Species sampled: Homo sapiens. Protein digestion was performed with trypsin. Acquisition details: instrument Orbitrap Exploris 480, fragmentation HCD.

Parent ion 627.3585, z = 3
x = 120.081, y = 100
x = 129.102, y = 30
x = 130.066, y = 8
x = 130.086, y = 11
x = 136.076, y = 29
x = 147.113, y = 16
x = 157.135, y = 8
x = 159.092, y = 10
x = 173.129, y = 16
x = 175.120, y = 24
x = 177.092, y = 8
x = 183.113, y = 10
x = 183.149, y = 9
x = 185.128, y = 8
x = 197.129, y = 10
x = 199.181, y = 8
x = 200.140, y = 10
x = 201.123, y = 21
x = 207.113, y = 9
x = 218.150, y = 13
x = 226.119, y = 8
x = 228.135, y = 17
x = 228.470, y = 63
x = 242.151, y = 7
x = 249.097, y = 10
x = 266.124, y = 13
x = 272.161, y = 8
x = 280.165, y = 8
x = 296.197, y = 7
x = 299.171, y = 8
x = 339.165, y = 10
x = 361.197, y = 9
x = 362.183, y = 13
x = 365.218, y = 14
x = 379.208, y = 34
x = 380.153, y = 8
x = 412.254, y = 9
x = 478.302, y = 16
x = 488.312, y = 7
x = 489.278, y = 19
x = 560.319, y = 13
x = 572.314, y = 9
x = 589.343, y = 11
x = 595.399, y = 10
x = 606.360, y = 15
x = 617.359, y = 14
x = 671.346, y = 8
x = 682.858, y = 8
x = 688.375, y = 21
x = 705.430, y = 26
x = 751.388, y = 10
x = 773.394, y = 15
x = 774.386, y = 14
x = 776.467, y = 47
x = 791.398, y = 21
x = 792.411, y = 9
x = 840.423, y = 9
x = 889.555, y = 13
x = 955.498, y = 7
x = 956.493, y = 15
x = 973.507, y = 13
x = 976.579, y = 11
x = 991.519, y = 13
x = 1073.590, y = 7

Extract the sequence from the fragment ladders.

Since the precursor at m/z 627.3585 has charge 3+, its neutral mass is 1879.054 Da.

The y ladder begins at 19.018 (water plus a proton) and is read from the C-terminus:
y1 147.113: +128.095 = K
y2 218.150: +71.037 = A
y3 365.218: +147.068 = F
y4 478.302: +113.084 = L/I
y5 606.360: +128.058 = Q
y6 705.430: +99.070 = V
y7 776.467: +71.037 = A
y8 889.555: +113.088 = L/I
y9 976.579: +87.024 = S
Intact peptide (MH+) less the final y ion: 903.48 = residues left unassigned

The b series goes from the N-terminus, and its starting value is a proton (1.007):
b2 266.124: +265.117 = a gap that fits H + Q (order open)
b3 379.208: +113.084 = L/I
b5 589.343: +210.135 = a gap that fits L/I + P (order open)
b7 791.398: +202.055 = a gap that fits D + S (order open)
b9 991.519: +200.121 = a gap that fits L/I + S, or T + V (order open)

Between the cleavages of b 791.398 and y 976.579, by the precursor mass: 113.09 = L/I

The steps fix <gap 265.117>L<gap 210.135><gap 202.055>LSLAVQLFAK, where a mass stands for residues that they leave open. Any L could be I.

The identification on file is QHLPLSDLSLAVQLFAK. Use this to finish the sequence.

QH weighs 265.117, for the gap of 265.117.
PL weighs 210.137, for the gap of 210.135.
SD weighs 202.059, for the gap of 202.055.
Calculated mass 1879.057 Da; observed 1879.054 Da.

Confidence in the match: 99%
What each peak is: y1 at 147.113, y2 at 218.150, y3 at 365.218, y3²⁺ at 183.113, y4 at 478.302, y5 at 606.360, y6 at 705.430, y7 at 776.467, y8 at 889.555, y9 at 976.579, b2 at 266.124, b3 at 379.208, b5 at 589.343, b7 at 791.398, b9 at 991.519, y1-H2O at 129.102, y1-NH3 at 130.086, y2-H2O at 200.140, y2-NH3 at 201.123, b2-NH3 at 249.097, b3-H2O at 361.197, b3-NH3 at 362.183, b5-NH3 at 572.314, b7-H2O at 773.394, b9-H2O at 973.507, internal-LA-CO at 157.135, internal-LA at 185.128, internal-VQ at 228.135, internal-QL at 242.151, internal-SLA at 272.161, internal-AVQ at 299.171, internal-LAVQ at 412.254, immonium F at 120.081